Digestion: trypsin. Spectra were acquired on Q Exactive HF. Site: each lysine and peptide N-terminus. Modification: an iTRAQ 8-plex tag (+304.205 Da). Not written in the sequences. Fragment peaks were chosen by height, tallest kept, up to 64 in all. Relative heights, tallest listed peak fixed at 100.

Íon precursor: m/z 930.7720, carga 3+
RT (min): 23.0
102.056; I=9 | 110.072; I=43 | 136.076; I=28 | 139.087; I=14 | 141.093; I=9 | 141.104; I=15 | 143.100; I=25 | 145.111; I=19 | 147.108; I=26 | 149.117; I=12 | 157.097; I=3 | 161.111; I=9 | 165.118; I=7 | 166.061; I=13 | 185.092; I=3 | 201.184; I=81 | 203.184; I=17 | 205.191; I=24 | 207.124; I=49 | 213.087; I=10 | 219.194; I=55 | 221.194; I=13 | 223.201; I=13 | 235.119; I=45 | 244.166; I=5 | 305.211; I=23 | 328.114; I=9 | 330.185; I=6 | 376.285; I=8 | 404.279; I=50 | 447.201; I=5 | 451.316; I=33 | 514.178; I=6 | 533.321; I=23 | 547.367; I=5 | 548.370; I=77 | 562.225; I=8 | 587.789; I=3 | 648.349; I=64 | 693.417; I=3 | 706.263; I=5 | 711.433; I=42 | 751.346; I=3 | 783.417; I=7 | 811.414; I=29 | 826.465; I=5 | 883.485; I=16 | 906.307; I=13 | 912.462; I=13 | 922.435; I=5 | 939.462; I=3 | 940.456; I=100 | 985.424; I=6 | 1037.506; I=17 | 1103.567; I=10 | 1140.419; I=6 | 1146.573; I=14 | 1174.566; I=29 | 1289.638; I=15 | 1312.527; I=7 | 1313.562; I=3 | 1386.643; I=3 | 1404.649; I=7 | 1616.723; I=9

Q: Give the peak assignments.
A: 940.456: b5; 548.370: y2; 648.349: b3; 404.279: b1; 207.124: PH-CO internal; 235.119: PH internal; 110.072: imm. H; 711.433: y3; 451.316: y1; 1174.566: b7; 811.414: b4; 136.076: imm. Y; 305.211: cleaved tag; 533.321: b2; 1037.506: b6; 883.485: y5; 1289.638: y9; 1146.573: a7; 912.462: a5; 1103.567: y7; 213.087: PD internal; 102.056: imm. E; 328.114: PDN[+0.9840] internal; 1616.723: y12; 376.285: a1; 562.225: PHPDN[+0.9840] internal; 783.417: a4; 1404.649: y10; 514.178: PDN[+0.9840]GE internal; 447.201: PHPD internal; 826.465: y4; 922.435: b5-H2O; 751.346: b10++; 587.789: b7++; 185.092: PD-CO internal; 693.417: y3-H2O; 1386.643: b9

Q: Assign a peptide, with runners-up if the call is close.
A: VEDYEPHPDN[+0.9840]GEGYGDYPK
Reliability: near certain